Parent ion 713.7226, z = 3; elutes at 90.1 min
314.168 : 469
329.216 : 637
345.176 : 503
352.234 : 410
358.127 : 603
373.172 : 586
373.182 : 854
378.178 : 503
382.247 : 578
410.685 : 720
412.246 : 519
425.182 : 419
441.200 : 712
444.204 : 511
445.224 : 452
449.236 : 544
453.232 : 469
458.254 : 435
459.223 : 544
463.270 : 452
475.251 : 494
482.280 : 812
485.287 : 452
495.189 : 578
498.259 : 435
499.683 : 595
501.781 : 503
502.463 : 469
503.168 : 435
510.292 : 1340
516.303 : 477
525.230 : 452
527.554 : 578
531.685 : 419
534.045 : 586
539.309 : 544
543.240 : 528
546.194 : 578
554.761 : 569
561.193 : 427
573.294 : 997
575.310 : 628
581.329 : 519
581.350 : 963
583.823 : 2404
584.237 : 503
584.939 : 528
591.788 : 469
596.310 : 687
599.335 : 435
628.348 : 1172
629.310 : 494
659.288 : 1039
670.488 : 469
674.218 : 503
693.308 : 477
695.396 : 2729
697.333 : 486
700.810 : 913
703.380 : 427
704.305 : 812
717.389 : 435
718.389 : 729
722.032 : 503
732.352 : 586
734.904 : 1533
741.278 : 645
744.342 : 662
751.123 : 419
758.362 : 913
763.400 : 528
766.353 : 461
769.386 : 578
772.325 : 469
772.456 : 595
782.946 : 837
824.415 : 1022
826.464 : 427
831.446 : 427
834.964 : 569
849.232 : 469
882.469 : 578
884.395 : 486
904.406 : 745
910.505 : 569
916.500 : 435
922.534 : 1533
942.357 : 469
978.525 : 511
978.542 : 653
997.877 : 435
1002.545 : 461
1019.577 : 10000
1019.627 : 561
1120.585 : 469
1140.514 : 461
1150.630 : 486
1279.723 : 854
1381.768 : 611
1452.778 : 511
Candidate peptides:
1. VSGLDSLSTLFPNLNVIHGR - 90%
Error: -1.1 ppm
Share of listed intensity explained: 32%
Backbone bonds with an ion: 7 of 19
Order taken from the database: V1-T9, N13-L14, I17-R20
Fragment matches: 1019.577 is y9+ | 695.396 is y6+ | 583.823 is y10++ | 922.534 is y8+ | 510.292 is y9++ | 581.350 is y5+ | 1279.723 is y11+ | 482.280 is y4+ | 575.310 is y10-NH3++ | 373.172 is SGLD internal | 449.236 is STLF internal | 501.781 is y9-NH3++ | 1120.585 is b11+ | 1002.545 is y9-NH3+

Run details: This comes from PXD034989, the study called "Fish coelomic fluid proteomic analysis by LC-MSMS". Cleavage enzyme: trypsin. Spectra were acquired on timsTOF Pro.